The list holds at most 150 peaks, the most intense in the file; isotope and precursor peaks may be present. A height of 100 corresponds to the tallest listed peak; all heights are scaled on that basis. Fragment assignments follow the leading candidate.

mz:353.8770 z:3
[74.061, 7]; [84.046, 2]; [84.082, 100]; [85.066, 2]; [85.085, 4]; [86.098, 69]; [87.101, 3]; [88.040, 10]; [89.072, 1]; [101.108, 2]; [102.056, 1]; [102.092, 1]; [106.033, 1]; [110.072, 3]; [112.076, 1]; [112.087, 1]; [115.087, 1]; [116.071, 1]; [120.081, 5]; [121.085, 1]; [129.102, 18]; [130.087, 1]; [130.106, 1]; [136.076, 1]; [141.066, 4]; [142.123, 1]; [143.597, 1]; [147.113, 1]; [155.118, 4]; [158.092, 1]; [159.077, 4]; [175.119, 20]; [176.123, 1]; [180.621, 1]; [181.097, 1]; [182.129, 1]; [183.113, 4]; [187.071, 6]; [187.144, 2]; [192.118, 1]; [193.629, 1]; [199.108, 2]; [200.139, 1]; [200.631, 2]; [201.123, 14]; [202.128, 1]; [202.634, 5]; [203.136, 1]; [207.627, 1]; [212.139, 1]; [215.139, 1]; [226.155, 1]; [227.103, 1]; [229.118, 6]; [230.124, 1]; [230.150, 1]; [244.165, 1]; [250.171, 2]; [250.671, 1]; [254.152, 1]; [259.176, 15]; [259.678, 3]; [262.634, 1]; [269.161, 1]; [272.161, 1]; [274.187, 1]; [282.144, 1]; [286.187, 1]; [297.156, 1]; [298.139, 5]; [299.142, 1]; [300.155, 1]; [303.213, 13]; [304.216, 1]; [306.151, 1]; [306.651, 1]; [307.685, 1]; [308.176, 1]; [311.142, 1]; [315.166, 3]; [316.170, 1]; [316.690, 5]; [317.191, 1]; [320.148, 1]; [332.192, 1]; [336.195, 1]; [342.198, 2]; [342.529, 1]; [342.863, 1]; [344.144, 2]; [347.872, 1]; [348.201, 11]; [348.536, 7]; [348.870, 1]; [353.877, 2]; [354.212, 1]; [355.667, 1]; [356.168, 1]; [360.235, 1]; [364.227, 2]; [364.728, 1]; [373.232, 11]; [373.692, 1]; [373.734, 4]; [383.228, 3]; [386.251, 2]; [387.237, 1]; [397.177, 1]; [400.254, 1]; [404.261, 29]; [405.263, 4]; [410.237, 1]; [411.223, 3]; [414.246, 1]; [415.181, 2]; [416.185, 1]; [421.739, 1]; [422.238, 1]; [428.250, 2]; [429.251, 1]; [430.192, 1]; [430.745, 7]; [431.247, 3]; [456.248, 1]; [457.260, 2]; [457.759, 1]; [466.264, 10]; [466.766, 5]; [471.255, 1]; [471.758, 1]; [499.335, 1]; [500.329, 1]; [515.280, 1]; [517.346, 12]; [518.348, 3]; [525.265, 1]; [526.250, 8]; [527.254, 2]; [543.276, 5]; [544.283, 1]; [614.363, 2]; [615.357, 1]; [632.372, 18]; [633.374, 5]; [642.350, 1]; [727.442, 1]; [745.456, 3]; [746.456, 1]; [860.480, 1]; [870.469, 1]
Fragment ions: imm. K-NH3 at 84.082, imm. L/I at 86.098, y3 at 404.261, y1 at 175.119, y5 at 632.372, y4²⁺ at 259.176, int(DI-CO) at 201.123, y2 at 303.213, y4 at 517.346, precursor-NH3³⁺ at 348.201, y6²⁺ at 373.232, imm. D at 88.040, y8²⁺ at 466.264, b5-NH3 at 526.250, precursor-NH3³⁺+i at 348.536, y7²⁺ at 430.745, imm. T at 74.061, int(AD) at 187.071, int(DI) at 229.118, y8²⁺+i at 466.766, b3-NH3 at 298.139, b5 at 543.276, y3²⁺ at 202.634, y5+i at 633.374, y5²⁺ at 316.690, y6²⁺+i at 373.734, imm. K-NH3+i at 85.085, b2-NH3 at 183.113, y3+i at 405.263, int(AD-CO) at 159.077, y7²⁺+i at 431.247, y6 at 745.456, b3 at 315.166, b4-NH3 at 411.223, y4²⁺+i at 259.678, y4+i at 518.348, imm. L/I+i at 87.101, int(ADID) at 415.181, b4 at 428.250, y4-H2O²⁺ at 250.171, int(DID) at 344.144, y8-H2O²⁺ at 457.260, b5-NH3+i at 527.254, precursor³⁺ at 353.877, y5-H2O at 614.363, int(LT-CO) at 187.144, y6-H2O²⁺ at 364.227, a1 at 101.108, y3-H2O at 386.251, int(TK) at 230.150, imm. R-NH3 at 112.087, y5²⁺+i at 317.191, y2-NH3²⁺ at 143.597, y3-NH3 at 387.237, y2-NH3 at 286.187, y2+i at 304.216, int(DI-CO)+i at 202.128, b5+i at 544.283, y1+i at 176.123, y6+i at 746.456, y4-H2O at 499.335, int(ADI) at 300.155, y7 at 860.480, y1-NH3 at 158.092, b2 at 200.139, y3-H2O²⁺ at 193.629, precursor³⁺+i at 354.212, int(LT) at 215.139, y7-H2O²⁺ at 421.739, precursor-NH3³⁺+2i at 348.870, y6-H2O²⁺+i at 364.728, y7-H2O²⁺+i at 422.238, b3-H2O at 297.156, y8-H2O²⁺+i at 457.759, b2-H2O at 182.129, y5-NH3²⁺ at 308.176, a4 at 400.254, b5-H2O at 525.265, y3²⁺+i at 203.136, y5-H2O²⁺ at 307.685, a5 at 515.280, y6-H2O at 727.442, b3+i at 316.170, int(TK-H2O) at 212.139, b3-NH3+i at 299.142, y4-H2O²⁺+i at 250.671, precursor-H2O³⁺ at 347.872, int(ADID)+i at 416.185, b4+i at 429.251, b4-H2O at 410.237
Hits: {"KADIDLTKR": 0.99}
Modifications: none
Formula: C45H82N14O15
Calculated monoisotopic mass: 1058.6084 Da
Intensity explained: 86%
Precursor neutral mass: 1058.609 Da
Residues the ladder does not order: none

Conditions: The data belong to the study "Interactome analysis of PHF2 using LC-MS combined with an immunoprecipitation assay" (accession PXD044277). The biological source of the sample is Homo sapiens. HepG2 cells transfected with Flag/SBP-PHF2; anti-Flag or streptavidin affinity pull-down; SDS-PAGE, in-gel reduction, alkylation and trypsin digestion; nanoLC (Easy nLC-1000) Q Exactive, data-dependent top-20 MS/MS, 70 min gradient. The sample: strain: HepG2; material: cells; genotype: overexpression of Flag/SBP-tagged PHF2; extract: anti-Flag affinity pull-down; treatment: bait: Flag/SBP-PHF2. The digesting enzyme was trypsin. How were the spectra acquired? On Q Exactive, using HCD.